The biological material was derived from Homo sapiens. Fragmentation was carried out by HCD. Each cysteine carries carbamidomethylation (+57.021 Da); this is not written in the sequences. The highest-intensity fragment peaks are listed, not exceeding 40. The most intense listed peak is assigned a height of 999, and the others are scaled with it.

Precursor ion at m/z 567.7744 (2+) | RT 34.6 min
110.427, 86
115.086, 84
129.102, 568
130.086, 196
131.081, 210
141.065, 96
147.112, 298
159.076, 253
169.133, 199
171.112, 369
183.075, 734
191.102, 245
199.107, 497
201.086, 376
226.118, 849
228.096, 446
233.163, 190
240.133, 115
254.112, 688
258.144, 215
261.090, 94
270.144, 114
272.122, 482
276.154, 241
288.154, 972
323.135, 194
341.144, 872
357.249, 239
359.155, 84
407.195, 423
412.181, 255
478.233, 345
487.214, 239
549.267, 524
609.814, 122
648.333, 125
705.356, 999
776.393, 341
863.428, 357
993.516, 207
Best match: (ac)-ASASAGVAAMEK (prob. 99%)
Calculated mass: 1133.5387 Da
Intensity explained: 67%
Protein match: Histone H1t (H1-6, P22492)
Protein positions: 8-19
Labelled peaks: 129.102 -> y1-H2O, 130.086 -> y1-NH3, 131.081 -> SA-CO internal, 141.065 -> SA-H2O internal, 147.112 -> y1, 159.076 -> SA internal, 171.112 -> VA internal, 183.075 -> b2-H2O, 201.086 -> b2, 254.112 -> b3-H2O, 258.144 -> y2-H2O, 261.090 -> ME internal, 272.122 -> b3, 276.154 -> y2, 341.144 -> b4-H2O, 359.155 -> b4, 407.195 -> y3, 412.181 -> b5-H2O, 478.233 -> y4, 487.214 -> b6, 549.267 -> y5, 648.333 -> y6, 705.356 -> y7, 776.393 -> y8, 863.428 -> y9